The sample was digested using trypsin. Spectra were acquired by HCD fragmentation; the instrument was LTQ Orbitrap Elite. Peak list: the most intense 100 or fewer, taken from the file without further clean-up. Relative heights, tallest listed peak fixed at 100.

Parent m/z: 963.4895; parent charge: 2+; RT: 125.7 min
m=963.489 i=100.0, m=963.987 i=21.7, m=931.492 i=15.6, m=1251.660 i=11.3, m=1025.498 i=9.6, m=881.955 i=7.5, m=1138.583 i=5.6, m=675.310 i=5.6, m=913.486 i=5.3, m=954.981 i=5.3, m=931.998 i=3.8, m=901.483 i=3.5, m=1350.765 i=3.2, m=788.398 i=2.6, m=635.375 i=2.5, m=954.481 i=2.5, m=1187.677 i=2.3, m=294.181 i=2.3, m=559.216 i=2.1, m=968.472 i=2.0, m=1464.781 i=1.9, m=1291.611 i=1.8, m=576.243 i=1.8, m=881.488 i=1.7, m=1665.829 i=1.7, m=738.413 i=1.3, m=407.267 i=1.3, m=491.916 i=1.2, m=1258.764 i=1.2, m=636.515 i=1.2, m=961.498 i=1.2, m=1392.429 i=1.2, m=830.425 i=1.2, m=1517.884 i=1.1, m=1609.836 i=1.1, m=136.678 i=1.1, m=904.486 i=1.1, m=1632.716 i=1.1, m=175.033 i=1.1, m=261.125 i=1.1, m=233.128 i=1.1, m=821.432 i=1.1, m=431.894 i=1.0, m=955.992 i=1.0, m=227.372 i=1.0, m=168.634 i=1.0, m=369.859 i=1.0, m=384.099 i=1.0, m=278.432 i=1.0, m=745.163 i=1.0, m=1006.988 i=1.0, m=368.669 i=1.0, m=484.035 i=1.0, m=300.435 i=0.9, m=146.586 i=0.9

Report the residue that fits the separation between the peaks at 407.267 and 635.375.
The gap comes to 228.108. The residue that fits is lysine (K) with succinylation, residue mass 228.111.

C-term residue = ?
It is lysine (K).

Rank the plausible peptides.
YPSNNVLLGM(ox)ADK(succ)LFK 99%

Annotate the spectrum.
  233.128 a2+
  261.125 b2+
  294.181 y2+
  407.267 y3+
  559.216 b5-NH3+
  576.243 b5+
  635.375 y4+
  675.310 b6+
  788.398 b7+
  821.432 y6+
  881.955 y15++
  901.483 b8+
  931.492 precursor-CH4SO++
  931.998 precursor-CH4SO++ isotope
  954.481 precursor-H2O++
  954.981 precursor-NH3++
  961.498 y8-CH4SO+
  963.489 precursor++
  963.987 precursor++ isotope
  968.472 y7+
  1025.498 y8+
  1138.583 y9+
  1251.660 y10+
  1291.611 b12+
  1464.781 y12+
  1665.829 y14+